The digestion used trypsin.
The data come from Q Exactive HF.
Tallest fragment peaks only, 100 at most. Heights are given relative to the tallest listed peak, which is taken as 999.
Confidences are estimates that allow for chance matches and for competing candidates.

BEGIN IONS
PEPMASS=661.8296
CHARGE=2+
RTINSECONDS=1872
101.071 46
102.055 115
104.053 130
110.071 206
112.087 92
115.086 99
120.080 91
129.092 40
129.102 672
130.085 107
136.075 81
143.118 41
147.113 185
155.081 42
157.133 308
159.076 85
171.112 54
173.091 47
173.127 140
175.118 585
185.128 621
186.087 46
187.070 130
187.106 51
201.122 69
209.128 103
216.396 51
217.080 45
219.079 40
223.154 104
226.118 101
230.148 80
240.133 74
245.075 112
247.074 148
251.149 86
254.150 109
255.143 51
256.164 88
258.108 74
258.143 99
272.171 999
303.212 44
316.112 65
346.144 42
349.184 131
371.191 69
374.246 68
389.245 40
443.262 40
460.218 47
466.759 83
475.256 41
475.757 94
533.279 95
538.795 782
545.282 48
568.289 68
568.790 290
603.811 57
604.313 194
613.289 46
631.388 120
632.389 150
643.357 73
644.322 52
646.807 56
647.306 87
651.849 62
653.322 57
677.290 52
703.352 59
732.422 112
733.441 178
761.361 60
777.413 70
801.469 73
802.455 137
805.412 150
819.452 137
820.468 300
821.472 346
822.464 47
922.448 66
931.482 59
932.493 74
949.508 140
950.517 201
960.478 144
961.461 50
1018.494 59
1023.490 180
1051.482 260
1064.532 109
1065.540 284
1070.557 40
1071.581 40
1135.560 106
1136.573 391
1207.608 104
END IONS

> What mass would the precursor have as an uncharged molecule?
First m/z − 1.00728, then × 2: 1321.645 Da.

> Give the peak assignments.
175.118 (y1) | 272.171 (y2) | 819.452 (y6) | 538.795 (y9(2+)) | 247.074 (b2) | 346.144 (b3) | 922.448 (b8) | 1051.482 (b9) | 255.143 (y2-17) | 703.352 (y5-17) | 960.478 (y8-17) | 219.079 (a2) | 1023.490 (a9) | 653.322 (prec-17(2+)) | 240.133 (internal VGT-18) | 258.143 (internal VGT) | 102.055 (immonium E) | 104.053 (immonium M) | 112.087 (immonium R-17) | 136.075 (immonium Y)

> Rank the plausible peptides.
MDVGTVYREPR
Confidence: 98%
Other contenders: n/a

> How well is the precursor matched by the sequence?
The error is -0.2 ppm, given a calculated m/z of 661.8297.

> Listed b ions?
b2, b3, b8 and b9.

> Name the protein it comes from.
Dysferlin (Dysf, A0A0G2K7B6), residues 337 to 347.